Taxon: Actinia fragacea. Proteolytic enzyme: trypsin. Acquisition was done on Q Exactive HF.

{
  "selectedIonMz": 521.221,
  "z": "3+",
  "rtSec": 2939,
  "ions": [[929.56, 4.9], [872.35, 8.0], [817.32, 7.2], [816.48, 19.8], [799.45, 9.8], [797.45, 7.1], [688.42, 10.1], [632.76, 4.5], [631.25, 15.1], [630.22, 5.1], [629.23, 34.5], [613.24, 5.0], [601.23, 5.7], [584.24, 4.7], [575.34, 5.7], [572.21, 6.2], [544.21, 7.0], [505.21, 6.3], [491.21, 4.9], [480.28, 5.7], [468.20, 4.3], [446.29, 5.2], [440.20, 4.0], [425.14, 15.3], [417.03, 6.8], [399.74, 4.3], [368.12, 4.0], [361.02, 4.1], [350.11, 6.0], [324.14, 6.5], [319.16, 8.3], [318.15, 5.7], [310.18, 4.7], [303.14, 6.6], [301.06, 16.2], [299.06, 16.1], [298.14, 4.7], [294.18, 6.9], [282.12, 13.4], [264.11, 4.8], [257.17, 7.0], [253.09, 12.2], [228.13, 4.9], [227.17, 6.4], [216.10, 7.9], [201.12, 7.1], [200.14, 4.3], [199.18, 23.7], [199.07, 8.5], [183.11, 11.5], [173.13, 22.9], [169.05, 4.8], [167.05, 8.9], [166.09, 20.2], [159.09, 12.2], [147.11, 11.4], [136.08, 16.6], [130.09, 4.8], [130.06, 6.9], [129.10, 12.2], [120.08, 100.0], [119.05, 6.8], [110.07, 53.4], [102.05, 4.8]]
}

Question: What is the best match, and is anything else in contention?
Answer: HDDGFGVGSHWSNF - 0.99

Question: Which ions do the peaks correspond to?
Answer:
imm H 110.07
imm F 120.08
imm W 159.09
y1 166.09
b2 253.09
int. GSH-H2O 264.11
int. GSH 282.12
int. HW 324.14
b3-H2O 350.11
b3 368.12
b4 425.14
int. GSHW 468.20
b10++ 505.21
a5 544.21
b5 572.21
a6 601.23
b6 629.23
b12-H2O++ 632.76
y7-NH3 817.32
b9 872.35

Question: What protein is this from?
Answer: Uncharacterized protein LOC116289070 (LOC116289070, A0A6P8H8J2, Actinia tenebrosa), residues 207 to 220.